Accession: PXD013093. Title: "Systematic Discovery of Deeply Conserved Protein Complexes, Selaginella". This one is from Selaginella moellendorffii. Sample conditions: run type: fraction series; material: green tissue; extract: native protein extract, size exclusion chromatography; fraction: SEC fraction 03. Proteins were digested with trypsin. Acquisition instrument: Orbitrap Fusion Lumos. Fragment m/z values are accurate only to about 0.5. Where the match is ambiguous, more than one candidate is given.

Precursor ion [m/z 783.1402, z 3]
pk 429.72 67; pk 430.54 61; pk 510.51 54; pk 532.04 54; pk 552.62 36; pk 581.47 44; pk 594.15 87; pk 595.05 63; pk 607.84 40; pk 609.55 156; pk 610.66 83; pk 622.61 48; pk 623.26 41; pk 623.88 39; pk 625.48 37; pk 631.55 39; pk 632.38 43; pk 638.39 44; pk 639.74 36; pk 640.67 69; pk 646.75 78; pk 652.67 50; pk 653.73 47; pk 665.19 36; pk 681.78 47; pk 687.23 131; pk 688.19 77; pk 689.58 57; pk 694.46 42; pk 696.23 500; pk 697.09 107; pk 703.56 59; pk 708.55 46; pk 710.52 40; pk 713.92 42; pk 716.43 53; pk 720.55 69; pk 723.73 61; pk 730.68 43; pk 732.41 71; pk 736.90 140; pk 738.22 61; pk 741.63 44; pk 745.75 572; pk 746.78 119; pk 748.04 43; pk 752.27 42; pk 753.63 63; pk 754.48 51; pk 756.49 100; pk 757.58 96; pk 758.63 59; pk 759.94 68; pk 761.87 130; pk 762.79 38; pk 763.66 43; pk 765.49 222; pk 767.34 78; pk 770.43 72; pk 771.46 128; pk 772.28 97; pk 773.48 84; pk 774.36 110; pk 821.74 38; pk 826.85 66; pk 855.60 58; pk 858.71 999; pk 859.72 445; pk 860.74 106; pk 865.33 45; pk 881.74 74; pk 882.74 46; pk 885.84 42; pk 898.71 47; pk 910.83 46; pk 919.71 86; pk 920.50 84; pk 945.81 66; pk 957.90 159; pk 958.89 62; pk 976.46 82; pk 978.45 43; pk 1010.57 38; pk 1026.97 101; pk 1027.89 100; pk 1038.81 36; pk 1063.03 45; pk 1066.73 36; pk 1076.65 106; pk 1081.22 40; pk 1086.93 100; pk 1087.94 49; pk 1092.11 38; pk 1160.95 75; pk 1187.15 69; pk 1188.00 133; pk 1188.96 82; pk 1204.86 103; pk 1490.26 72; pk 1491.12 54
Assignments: 761.87 [y7+], 858.71 [y8+ +P], 957.90 [y9+ +V], 1086.93 [y10+ +E], 1188.00 [y11+ +T], 976.46 [y18++], 1026.97 [y19++ +T], 510.51 [b5+], 609.55 [b6+ +V], 1160.95 [b11+], 696.23 [b13++ +TE], 1490.26 [b14+ +V], 745.75 [b14++], 687.23 [b13-H2O++], 736.90 [b14-H2O++], 610.66 [b6+ M+1], 762.79 [y7+ M+1], 859.72 [y8+ M+1], 958.89 [y9+ M+1], 1087.94 [y10+ M+1], 1188.96 [y11+ M+1], 1491.12 [b14+ M+1]
Proposed peptides:
#1 VPVTIVKPVQVTEVPPAVSFLK (0.90)
Modifications: none
Calculated mass: 2346.3927 Da
Matched intensity: 46%
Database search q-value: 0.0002
Precursor neutral mass: 2346.399 Da
Residues the ladder does not order: V1-V3, K7-V11, P16-K22